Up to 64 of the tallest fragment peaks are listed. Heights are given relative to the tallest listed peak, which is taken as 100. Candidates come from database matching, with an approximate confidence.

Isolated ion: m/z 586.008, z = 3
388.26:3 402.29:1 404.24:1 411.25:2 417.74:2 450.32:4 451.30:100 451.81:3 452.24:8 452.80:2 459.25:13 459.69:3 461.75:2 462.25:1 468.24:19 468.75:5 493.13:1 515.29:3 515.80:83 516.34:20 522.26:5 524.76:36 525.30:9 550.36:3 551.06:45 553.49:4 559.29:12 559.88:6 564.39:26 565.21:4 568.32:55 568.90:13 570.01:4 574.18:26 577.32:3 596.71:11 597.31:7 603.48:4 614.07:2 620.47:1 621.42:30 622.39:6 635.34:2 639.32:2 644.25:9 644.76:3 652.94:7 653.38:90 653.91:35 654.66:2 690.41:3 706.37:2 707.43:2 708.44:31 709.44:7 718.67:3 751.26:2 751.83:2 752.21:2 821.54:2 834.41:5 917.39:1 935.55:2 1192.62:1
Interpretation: [+304.2071]-GDASAQTLSGLK[+304.2071]
How sure: secure
Modifications: a TMTpro tag on the N-terminus and a TMTpro tag on K12
Molecular formula: C63[13C]14H132N16[15N]4O25
Bond coverage: 7 of 11
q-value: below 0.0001
Source protein: Oligopeptide ABC transporter, periplasmic oligopeptide-binding protein OppA (KY5_5224, A0A291QF59)
Measured neutral mass: 1755.002 Da
Residues the ladder does not order: G1-A5
Matched peaks: 451.30 -> y1 +K[+304.2071] | 564.39 -> y2 +L | 621.42 -> y3 +G | 708.44 -> y4 +S | 821.54 -> y5 +L | 706.37 -> b5 | 834.41 -> b6 +Q | 935.55 -> b7 +T | 468.24 -> b7++ | 524.76 -> b8++ +L | 568.32 -> b9++ +S | 1192.62 -> b10 +G | 596.71 -> b10++ | 653.38 -> b11++ +L | 603.48 -> y3-H2O | 690.41 -> y4-H2O | 515.80 -> b8-H2O++ | 559.29 -> b9-H2O++ | 644.25 -> b11-H2O++ | 459.25 -> b2-H2O or b7-H2O++ | 565.21 -> y2 M+1 | 622.39 -> y3 M+1 | 709.44 -> y4 M+1

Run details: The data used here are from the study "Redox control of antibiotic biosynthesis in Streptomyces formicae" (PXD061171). Sample origin: Streptomyces formicae. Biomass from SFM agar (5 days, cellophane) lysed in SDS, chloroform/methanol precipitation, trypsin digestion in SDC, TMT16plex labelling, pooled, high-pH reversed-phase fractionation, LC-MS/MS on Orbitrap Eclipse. Sample details: material: whole-cell biomass; medium: SFM agar; time: 5 days growth. The proteins underwent trypsin digestion. Instrument: Orbitrap Eclipse, CID. MS2 resolution: low (0.5 m/z tolerance).